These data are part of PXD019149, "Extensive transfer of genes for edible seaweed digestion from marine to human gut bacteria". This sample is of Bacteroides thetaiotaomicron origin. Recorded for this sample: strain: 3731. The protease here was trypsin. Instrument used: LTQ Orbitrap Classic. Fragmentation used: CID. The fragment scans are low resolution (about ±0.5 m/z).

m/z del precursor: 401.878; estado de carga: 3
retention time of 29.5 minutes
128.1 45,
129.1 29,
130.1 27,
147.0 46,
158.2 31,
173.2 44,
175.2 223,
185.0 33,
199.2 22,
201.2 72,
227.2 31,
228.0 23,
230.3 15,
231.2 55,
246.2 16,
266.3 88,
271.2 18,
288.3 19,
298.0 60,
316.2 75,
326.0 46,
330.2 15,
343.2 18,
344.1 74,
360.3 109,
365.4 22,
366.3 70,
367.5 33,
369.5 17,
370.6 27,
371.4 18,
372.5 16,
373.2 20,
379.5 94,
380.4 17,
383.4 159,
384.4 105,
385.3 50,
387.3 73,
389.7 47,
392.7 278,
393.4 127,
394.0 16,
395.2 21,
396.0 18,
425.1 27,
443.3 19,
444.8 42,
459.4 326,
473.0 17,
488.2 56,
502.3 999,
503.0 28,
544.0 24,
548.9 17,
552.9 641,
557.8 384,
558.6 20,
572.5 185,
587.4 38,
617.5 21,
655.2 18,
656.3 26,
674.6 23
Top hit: VTN[+0.9840]DIELKDR (0.99)
Modified residues: deamidation on N3 | Intensity explained: 42% | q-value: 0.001 | Organism: Bacteroides thetaiotaomicron | Observed mass: 1202.612 Da
Peak identities: y1 +R at 175.2, y4²⁺ +LKD at 266.3, y6²⁺ +IE at 387.3, y7²⁺ +D at 444.8, y8²⁺ +N[+0.9840] at 502.3, y9²⁺ +T at 552.9, b2 +VT at 201.2, b3 +N[+0.9840] at 316.2, a2 at 173.2